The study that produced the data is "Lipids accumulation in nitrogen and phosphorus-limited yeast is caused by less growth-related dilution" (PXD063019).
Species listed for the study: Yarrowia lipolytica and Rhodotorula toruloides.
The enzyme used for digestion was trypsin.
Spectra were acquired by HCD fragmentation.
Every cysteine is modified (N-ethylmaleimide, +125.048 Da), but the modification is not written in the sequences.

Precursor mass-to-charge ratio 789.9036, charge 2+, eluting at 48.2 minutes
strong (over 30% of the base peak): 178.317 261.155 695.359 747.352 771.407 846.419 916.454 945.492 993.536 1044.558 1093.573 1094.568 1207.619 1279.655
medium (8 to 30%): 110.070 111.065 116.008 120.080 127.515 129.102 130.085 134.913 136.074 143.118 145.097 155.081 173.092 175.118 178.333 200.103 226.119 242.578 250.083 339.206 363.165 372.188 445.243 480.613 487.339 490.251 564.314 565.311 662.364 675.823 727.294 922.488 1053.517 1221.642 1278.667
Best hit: ATAQYVVVEQVDEK, high
Elemental formula: C69H111N17O25
Calculated monoisotopic mass: 1577.7937 Da
Error: -0.7 ppm
Cleavages seen: 7 of 13
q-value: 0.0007
Neutral mass: 1577.793 Da
Order taken from the database: A1-T2, A3-Q4, E9-Q10, V11-K14
Peak annotations: y4 = 490.251, y6 +EQ = 747.352, y7 +V = 846.419, y8 +V = 945.492, y9 +V = 1044.558, y10 +Y = 1207.619, b2 +AT = 173.092, b4 +AQ = 372.188, y1-H2O = 129.102, y1-NH3 = 130.085, b2-H2O = 155.081, b3-H2O = 226.119, a2 = 145.097, AQY internal = 363.165, Imm-Y = 136.074